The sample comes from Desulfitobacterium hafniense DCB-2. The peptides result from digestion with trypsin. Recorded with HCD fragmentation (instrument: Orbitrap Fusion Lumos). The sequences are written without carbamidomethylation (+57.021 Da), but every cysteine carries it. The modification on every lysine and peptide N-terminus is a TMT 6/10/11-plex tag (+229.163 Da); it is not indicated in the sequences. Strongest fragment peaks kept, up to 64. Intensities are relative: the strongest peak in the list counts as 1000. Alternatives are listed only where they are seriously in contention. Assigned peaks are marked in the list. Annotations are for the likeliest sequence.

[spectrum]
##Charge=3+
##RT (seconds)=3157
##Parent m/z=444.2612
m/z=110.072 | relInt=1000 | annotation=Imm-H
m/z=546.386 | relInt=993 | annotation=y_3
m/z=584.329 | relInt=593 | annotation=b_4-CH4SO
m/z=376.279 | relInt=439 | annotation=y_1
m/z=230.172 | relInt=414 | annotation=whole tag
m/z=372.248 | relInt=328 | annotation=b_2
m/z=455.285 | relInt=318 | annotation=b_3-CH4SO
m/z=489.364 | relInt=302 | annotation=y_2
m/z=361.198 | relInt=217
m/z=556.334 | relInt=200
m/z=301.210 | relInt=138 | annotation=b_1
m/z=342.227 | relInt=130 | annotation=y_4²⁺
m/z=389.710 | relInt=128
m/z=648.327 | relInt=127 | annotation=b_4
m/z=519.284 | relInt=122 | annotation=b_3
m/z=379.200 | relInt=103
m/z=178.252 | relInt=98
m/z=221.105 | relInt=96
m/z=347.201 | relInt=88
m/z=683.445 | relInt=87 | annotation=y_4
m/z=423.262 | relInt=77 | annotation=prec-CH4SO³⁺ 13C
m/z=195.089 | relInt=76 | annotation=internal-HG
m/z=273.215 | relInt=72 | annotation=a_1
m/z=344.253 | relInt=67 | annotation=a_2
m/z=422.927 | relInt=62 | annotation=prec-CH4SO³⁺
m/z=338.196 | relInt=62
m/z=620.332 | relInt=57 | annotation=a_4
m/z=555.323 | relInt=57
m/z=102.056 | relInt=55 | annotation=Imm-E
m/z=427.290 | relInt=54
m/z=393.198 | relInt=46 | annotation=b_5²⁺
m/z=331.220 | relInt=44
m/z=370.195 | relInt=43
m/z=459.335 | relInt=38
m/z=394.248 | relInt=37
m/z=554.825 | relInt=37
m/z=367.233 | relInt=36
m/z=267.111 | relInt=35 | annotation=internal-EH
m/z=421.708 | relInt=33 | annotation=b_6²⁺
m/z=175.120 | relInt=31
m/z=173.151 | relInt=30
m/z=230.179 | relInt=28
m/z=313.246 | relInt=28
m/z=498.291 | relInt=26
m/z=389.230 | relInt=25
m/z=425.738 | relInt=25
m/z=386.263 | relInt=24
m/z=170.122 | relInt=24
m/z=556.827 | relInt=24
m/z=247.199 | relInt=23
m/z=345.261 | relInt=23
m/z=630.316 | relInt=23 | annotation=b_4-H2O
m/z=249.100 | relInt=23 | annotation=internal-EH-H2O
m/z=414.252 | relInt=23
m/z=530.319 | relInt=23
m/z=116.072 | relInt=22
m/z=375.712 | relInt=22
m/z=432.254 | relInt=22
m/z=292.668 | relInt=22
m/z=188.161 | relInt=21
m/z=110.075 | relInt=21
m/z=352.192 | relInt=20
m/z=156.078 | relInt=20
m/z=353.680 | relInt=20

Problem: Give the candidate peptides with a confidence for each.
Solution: AAM(ox)EHGLK
Posterior probability: 99%
Close rivals: none

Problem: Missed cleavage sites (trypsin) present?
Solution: None.

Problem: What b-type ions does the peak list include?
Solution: b1, b2, b3, b4, b5 and b6.